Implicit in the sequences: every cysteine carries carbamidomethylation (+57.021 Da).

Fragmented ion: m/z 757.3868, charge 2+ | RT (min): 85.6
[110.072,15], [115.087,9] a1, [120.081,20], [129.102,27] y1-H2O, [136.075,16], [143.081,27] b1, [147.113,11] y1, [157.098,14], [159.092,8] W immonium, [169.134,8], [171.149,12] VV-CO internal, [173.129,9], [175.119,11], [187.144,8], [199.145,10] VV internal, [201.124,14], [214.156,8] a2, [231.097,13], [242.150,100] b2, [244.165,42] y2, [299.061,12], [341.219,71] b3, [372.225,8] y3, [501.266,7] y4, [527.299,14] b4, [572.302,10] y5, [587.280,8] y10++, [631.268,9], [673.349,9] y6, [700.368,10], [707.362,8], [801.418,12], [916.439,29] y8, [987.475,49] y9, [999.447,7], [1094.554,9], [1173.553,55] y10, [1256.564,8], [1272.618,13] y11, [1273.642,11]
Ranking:
* [Carbamyl]-VVVWADQTAEQPK, 99%
Modifications: carbamylation on the N-terminus
Chemical formula: C67H104N18O22
Calculated mass: 1512.7573 Da
Precursor mass error: +1.2 ppm
Bonds covered: 11 of 12
Stretches of unproven order: D6-Q7

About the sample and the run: Sample: Homo sapiens. Conditions of this sample: strain: U2OS; treatment: hydroxyurea; time: 24 h; extract: His10-SUMO-2 conjugate purification (denaturing). The protease here was trypsin. Fragmentation: HCD.